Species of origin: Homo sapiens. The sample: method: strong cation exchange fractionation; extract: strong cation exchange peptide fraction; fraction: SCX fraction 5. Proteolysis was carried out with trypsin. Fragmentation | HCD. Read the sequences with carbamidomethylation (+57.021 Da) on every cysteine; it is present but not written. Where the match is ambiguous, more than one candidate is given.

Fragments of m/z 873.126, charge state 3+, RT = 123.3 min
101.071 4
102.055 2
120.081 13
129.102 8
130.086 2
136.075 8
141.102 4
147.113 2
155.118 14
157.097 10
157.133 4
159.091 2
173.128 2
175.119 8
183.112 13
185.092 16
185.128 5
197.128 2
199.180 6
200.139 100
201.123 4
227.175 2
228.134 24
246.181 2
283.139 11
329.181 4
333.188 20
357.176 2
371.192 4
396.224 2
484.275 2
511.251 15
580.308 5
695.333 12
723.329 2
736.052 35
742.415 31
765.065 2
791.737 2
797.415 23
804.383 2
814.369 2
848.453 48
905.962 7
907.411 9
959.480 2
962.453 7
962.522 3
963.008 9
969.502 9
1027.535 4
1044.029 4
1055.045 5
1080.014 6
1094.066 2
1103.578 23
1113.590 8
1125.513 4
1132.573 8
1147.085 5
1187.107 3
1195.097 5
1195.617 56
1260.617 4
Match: NIPSPGQLDPDTRIPVINLEDGTR
Certainty: very strong
Chemical formula: C112H185N33O39 | Source protein: Chromodomain-helicase-DNA-binding protein 7 (CHD7, Q9P2D1) | Location: 2556-2579 | Measured neutral mass: 2616.356 Da
Fragment annotation:
101.071 Imm-Q
102.055 Imm-E
157.097 internal PS-CO
175.119 y1+
185.092 internal PS
197.128 internal PV
200.139 a2+
228.134 b2+
283.139 internal PGQ
333.188 y3+
357.176 internal QLD
396.224 internal PGQL
511.251 internal PGQLD
580.308 internal PSPGQL
742.415 y13++
765.065 y21+++
797.415 y22+++
804.383 y7+
848.453 y15++
905.962 y16++
1055.045 y19++
1103.578 y20++
1113.590 y10+
1147.085 y21++
1187.107 y22-NH3++
1195.617 y22++